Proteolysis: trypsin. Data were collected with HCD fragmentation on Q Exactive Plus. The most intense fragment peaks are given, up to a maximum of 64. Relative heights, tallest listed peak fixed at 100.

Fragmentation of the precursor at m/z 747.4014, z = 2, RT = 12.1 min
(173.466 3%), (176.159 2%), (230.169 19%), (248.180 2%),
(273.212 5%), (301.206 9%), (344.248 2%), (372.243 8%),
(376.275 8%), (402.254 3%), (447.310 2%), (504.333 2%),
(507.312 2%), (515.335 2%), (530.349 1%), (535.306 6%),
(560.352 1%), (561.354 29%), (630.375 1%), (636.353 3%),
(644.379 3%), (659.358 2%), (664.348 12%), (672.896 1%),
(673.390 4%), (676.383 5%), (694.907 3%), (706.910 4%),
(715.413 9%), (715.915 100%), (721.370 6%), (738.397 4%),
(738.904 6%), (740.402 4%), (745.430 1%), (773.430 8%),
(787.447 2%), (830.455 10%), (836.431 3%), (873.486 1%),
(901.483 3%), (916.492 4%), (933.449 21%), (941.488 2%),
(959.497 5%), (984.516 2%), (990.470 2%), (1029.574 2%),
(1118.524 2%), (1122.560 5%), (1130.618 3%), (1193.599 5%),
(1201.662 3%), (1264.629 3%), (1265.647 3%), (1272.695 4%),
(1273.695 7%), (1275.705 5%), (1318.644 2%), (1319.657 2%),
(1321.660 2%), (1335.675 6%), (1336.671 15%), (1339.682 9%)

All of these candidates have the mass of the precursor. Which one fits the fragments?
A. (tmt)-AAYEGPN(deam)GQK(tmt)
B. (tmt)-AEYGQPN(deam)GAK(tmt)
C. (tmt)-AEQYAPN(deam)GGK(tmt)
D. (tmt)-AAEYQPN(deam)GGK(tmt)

A, which is (tmt)-AAYEGPN(deam)GQK(tmt). Series b and y, matched ions: 17 for A, 8 for B, 6 for C and 8 for D.

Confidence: 99%
Fragment assignments: 561.35 y(3), 933.45 b(7), 230.17 cleaved tag, 664.35 b(4), 830.46 y(6), 301.21 b(1), 773.43 y(5), 372.24 b(2), 376.28 y(1), 738.90 precursor-H2O++ isotope, 721.37 b(5), 535.31 b(3), 1122.56 y(8), 1193.60 y(9), 676.38 y(4), 959.50 y(7), 273.21 a(1), 738.40 precursor-H2O++, 636.35 a(4), 507.31 a(3), 1118.52 b(9), 504.33 y(2), 941.49 y(7)-H2O, 990.47 b(8), 659.36 y(4)-NH3, 344.25 a(2)